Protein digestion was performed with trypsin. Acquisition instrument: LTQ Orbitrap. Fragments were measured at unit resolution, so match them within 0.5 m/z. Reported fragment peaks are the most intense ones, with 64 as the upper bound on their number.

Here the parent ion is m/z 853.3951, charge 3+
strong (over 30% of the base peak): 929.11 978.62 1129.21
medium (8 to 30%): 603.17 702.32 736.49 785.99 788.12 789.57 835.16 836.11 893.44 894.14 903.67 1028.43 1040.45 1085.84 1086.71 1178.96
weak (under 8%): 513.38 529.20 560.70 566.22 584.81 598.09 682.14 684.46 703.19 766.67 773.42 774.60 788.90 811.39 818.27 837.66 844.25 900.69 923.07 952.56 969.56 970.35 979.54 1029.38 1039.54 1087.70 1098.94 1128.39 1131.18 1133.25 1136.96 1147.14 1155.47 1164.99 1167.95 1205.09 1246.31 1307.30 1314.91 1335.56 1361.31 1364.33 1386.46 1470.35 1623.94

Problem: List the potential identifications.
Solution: SDVSDVVAADEFEYKDPVDGSVSK, almost certain, 99%

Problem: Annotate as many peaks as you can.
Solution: 788.12 y8; 893.44 y16++; 929.11 y17++; 978.62 y18++; 1028.43 y19++; 1085.84 y20++; 1129.21 y21++; 1178.96 y22++; 785.99 y22+++; 603.17 b6; 702.32 b7; 773.42 b8; 844.25 b9; 703.19 b7 isotope

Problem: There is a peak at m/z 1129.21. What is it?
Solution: The peak at m/z 1129.21 is y21++: the last 21 residues (SDVVAADEFEYKDPVDGSVSK), charge 2+.

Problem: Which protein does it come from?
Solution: phosphoglucomutase (alpha-D-glucose-1,6-bisphosphate-dependent) (OSJNBb0033N16.5, A0A0P0W2Q2), residues 483 to 506; the same sequence is also encoded elsewhere (other genes: 1).